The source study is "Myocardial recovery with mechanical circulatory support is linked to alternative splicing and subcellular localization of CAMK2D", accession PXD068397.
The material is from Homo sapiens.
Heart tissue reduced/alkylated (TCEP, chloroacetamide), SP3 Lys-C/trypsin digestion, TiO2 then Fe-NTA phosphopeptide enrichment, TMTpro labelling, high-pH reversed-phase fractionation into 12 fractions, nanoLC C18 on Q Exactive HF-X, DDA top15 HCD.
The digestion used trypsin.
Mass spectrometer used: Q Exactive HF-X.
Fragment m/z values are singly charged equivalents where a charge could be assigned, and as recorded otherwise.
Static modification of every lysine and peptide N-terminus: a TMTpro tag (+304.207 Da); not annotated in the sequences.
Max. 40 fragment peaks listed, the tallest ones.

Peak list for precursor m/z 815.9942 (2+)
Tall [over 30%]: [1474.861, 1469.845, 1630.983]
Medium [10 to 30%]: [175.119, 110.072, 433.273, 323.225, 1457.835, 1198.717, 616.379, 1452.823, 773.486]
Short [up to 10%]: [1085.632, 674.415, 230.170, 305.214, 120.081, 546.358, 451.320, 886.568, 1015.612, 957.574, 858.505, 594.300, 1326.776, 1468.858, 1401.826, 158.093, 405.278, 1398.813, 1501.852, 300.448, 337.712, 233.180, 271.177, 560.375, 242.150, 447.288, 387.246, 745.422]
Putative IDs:
* QIQVLEQSILR - 0.99
Elemental formula: C66[13C]7H128N18[15N]2O21 | Calculated monoisotopic mass: 1629.9738 Da | Precursor error: +0.0 ppm | Backbone bonds with an ion: 7 of 10 | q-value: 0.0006 | Protein: Palmdelphin (PALMD, Q9NP74) | Location: 74-84 | Termini: one end was not made by the enzyme | Order not fixed by the main ion series: Q7-L10
Peak annotations:
y1	175.119
y5	616.379
y6	745.422
y7	858.505
y8	957.574
y9	1085.632
y10	1198.717
b1	433.273
b2	546.358
b3	674.415
b4	773.486
b5	886.568
b6	1015.612
y1-17	158.093
y2-17	271.177
a1	405.278
prec	1630.983
tag ion	305.214